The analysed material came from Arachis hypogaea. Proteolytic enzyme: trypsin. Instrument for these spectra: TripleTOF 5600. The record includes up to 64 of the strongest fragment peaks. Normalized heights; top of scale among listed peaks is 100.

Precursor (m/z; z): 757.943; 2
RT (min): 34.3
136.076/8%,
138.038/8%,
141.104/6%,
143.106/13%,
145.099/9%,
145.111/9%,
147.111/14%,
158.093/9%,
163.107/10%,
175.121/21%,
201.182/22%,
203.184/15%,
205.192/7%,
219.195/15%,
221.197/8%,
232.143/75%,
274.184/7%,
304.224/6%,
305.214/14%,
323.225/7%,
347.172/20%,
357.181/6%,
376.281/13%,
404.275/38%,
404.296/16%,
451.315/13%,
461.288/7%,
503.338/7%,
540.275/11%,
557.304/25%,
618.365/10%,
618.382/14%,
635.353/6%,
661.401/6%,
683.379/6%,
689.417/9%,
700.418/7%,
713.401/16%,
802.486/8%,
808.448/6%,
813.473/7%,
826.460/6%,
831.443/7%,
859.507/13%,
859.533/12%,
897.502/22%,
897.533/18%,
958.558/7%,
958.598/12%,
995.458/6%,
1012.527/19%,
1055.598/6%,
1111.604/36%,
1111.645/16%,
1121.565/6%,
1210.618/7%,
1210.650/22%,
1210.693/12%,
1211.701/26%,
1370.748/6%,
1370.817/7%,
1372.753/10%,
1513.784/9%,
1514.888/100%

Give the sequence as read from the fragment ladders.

Precursor neutral mass is 1513.871 Da (m/z 757.943, charge state 2+).

The y-ion series, read from the C-terminus, with a start of 19.018 (water plus a proton):
y1 175.121: +156.103 = R
y2 232.143: +57.022 = G
y3 347.172: +115.029 = D
y5 557.304: +210.132 = perhaps L/I + P (order unknown)
y 713.401: +156.097 = perhaps R, or G + V (order unknown)
y 1111.604: +398.203 = an unresolved gap
From the final y ion to the full peptide (MH+): 403.27 = V with the terminal +304.21

For the b series, read from the N-terminus and start from a proton (1.007):
b1 404.275: +403.268 = V with the terminal +304.21
b3 618.382: +214.107 = perhaps D + V (order unknown)
b4 689.417: +71.035 = A
b5 802.486: +113.069 = L/I
b6 859.507: +57.021 = G

Across the two ladders, b 859.507 to the complement of y 557.304: 99.08 = V

The steps fix (itraq8)-V<214.107>ALGV<210.132>DGR, where a mass stands for residues that they leave open. Leu and Ile weigh the same, so both are written L.

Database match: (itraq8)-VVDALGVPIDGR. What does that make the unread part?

214.107: VD, 214.095 by calculation
210.132: PI, 210.137 by calculation
Total: 1513.877 Da calculated, 1513.871 Da from the precursor.

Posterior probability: 0.99
Ions assigned: 175.121 y1; 232.143 y2; 347.172 y3; 557.304 y5; 713.401 y7; 897.502 y9; 1012.527 y10; 1111.604 y11; 404.275 b1; 618.382 b3; 689.417 b4; 802.486 b5; 859.507 b6; 958.598 b7; 158.093 y1-NH3; 540.275 y5-NH3; 376.281 a1; 1514.888 parent; 305.214 tag ion